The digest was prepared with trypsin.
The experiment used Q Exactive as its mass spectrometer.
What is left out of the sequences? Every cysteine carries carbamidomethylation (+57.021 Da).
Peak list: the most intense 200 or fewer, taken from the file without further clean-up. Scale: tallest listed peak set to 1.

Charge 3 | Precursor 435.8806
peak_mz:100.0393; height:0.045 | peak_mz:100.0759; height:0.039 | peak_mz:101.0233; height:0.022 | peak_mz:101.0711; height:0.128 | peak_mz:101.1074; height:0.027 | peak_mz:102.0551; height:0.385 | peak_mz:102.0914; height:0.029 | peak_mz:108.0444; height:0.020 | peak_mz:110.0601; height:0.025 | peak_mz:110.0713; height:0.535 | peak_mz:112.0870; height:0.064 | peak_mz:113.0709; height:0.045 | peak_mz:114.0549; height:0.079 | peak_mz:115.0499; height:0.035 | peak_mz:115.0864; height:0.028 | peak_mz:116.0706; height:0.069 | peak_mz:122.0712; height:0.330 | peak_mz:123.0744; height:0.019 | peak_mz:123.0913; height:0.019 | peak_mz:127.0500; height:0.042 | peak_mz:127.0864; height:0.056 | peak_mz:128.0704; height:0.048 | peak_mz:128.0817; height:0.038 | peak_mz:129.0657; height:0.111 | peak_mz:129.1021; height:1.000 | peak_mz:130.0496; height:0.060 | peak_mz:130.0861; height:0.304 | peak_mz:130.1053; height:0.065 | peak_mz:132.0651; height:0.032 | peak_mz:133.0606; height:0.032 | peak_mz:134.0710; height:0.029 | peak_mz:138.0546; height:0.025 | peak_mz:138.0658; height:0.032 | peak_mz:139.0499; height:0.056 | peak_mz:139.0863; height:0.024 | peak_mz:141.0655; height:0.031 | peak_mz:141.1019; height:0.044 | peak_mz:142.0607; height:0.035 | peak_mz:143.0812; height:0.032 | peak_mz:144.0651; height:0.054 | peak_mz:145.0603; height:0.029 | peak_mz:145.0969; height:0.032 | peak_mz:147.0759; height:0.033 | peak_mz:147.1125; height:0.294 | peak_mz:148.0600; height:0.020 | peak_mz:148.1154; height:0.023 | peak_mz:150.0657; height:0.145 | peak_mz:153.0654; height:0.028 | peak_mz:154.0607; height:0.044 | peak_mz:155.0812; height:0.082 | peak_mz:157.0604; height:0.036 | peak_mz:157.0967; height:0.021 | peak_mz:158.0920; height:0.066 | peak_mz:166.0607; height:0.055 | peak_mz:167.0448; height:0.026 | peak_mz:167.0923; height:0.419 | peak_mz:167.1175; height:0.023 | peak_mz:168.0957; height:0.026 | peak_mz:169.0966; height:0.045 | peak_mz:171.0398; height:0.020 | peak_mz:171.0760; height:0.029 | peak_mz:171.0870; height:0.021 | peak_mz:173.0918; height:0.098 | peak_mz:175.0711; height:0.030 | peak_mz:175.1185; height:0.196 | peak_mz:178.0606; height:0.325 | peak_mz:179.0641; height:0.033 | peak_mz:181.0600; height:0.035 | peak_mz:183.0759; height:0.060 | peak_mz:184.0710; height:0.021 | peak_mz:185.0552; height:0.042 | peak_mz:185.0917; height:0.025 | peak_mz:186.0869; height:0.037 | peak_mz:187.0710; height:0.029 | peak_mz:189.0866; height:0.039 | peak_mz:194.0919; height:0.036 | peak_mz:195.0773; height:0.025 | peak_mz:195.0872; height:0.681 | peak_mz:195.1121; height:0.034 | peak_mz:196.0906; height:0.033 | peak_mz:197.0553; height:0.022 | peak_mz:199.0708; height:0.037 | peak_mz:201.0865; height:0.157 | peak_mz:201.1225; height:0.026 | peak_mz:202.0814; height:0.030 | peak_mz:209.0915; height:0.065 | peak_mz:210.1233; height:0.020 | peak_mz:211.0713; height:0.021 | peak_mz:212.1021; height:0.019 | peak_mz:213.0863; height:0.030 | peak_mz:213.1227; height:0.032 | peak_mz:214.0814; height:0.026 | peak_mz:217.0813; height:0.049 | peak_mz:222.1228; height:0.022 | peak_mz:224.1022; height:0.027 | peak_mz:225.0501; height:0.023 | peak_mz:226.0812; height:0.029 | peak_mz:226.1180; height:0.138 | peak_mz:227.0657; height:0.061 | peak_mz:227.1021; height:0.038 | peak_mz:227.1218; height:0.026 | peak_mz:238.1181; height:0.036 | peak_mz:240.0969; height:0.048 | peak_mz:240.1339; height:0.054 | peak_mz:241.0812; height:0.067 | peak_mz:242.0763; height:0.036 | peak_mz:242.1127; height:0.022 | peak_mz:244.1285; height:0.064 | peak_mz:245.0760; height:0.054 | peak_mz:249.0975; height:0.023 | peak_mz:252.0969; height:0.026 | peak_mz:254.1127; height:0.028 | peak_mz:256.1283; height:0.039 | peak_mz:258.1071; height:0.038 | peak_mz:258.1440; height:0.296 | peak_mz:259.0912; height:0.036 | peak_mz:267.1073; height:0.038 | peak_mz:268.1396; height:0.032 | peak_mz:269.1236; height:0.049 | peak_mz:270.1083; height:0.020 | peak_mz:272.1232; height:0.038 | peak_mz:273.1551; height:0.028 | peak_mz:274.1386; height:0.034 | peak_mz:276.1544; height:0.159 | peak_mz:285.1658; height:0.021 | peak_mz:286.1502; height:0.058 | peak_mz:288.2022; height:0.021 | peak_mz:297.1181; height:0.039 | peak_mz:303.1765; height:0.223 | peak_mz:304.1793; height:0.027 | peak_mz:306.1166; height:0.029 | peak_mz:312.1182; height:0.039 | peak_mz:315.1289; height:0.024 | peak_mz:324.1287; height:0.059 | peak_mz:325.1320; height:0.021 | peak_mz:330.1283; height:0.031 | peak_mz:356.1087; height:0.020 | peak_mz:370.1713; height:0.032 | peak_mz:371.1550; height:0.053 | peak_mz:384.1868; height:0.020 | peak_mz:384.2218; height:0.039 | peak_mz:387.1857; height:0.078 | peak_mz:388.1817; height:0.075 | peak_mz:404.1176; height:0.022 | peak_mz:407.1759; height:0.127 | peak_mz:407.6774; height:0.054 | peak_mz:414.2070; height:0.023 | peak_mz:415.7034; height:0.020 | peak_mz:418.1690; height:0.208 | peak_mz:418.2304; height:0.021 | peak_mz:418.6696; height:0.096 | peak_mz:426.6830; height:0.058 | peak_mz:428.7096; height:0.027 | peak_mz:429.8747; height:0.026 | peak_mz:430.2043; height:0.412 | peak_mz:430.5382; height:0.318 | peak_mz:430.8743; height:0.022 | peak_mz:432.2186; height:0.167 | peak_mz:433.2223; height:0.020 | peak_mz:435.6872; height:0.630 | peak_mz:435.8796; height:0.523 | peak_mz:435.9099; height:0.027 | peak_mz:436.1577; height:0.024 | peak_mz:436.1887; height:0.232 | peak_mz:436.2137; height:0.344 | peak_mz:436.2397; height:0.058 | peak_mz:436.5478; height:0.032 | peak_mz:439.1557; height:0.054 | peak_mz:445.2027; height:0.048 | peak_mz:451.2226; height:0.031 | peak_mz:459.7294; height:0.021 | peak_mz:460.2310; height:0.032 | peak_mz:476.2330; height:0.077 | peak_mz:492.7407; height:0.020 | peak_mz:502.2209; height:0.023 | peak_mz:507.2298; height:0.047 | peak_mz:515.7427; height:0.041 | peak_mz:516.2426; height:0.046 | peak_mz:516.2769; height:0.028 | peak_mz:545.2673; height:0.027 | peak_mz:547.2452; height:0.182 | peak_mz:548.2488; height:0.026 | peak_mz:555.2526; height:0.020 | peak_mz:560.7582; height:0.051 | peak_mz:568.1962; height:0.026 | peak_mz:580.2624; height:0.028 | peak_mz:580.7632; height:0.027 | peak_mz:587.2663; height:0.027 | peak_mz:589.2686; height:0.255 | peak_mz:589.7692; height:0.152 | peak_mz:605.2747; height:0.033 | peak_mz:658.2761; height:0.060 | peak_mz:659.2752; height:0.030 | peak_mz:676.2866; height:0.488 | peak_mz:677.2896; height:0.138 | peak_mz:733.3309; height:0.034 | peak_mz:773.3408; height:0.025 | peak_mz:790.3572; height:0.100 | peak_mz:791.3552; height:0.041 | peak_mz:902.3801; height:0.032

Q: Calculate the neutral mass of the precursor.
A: Computed: 1304.620 Da. Method: (m/z − 1.00728) × 3.

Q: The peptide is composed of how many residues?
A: Number of residues: 13.

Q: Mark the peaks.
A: 101.1074: a1; 102.0551: imm E; 129.1021: y1-18; 130.0861: y1-17; 130.1053: y1-18 M+1; 147.1125: y1; 148.1154: y1 M+1; 169.0966: b2-17; 186.0869: int. GGA; 240.0969: int. GAE-18; 254.1127: int. AEA-18; 256.1283: b3-17; 258.1071: int. GAE; 258.1440: y2-18; 272.1232: int. AEA; 273.1551: b3; 276.1544: y2; 312.1182: int. EAE-18; 315.1289: int. GGAE; 330.1283: int. EAE; 370.1713: b4-18; 371.1550: b4-17; 387.1857: y3-18; 388.1817: b4; 415.7034: b9^2; 429.8747: parent-18^3; 430.2043: parent-17^3; 430.5382: parent-17^3 M+1; 430.8743: parent-17^3 M+2; 435.8796: parent^3; 451.2226: b10^2; 459.7294: y9^2; 476.2330: y4; 507.2298: b11-17^2; 515.7427: b11^2; 516.2426: b11^2 M+1; 516.2769: b5; 560.7582: y11^2; 580.2624: b12^2; 580.7632: b12^2 M+1; 587.2663: y5-18; 589.2686: y12^2; 589.7692: y12^2 M+1; 605.2747: y5; 733.3309: y7; 790.3572: y8; 791.3552: y8 M+1

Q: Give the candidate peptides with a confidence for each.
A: KGSDKGGAEAEEK
Estimated confidence: 99%
Not ruled out: nothing close

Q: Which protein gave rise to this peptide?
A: Bm7540 (Bm1_35060, A0A0H5SLJ5), residues 224 to 236.